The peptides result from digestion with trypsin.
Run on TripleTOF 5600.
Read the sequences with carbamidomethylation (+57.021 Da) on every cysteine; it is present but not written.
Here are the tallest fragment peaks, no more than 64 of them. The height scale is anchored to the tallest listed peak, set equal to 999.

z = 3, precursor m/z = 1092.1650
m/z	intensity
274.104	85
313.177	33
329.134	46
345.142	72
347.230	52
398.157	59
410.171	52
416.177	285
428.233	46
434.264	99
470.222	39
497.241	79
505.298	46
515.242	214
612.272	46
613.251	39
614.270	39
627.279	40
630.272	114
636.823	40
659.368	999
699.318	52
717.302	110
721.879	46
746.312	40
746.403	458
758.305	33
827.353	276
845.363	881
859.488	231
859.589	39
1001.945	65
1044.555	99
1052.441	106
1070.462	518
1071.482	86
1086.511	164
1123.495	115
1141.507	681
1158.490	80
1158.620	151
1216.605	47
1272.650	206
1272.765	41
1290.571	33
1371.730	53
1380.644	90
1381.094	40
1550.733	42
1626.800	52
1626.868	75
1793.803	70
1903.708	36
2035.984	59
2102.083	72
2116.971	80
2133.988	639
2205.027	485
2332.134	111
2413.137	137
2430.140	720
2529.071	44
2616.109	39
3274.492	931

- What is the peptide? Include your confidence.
  1. SDAAAVDSQPGAAPNES[+79.9663]PSAVNNGQLSPGASTVK [95%]

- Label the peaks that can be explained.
  274.104 = b3, 345.142 = b4, 347.230 = y3, 416.177 = b5, 434.264 = y4, 497.241 = b6-H2O, 505.298 = y5, 515.242 = b6, 612.272 = b7-H2O, 630.272 = b7, 636.823 = y13 2+, 659.368 = y7, 717.302 = b8, 721.879 = y15 2+, 746.403 = y8, 827.353 = b9-H2O, 845.363 = b9, 859.488 = y9, 1044.555 = y11, 1070.462 = b12, 1086.511 = precursor-NH3 3+, 1123.495 = b13-H2O, 1141.507 = b13, 1158.620 = y12, 1272.650 = y13, 1371.730 = y14, 1380.644 = y28 2+, 1626.868 = y17, 2035.984 = y21-H3PO4, 2116.971 = y21-NH3, 2133.988 = y21, 2205.027 = y22, 2332.134 = y25-H3PO4, 2413.137 = y25-NH3, 2430.140 = y25, 2529.071 = b26, 2616.109 = b27, 3274.492 = precursor

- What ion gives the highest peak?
  m/z 659.368: y7, the last 7 residues (PGASTVK), charge 1+.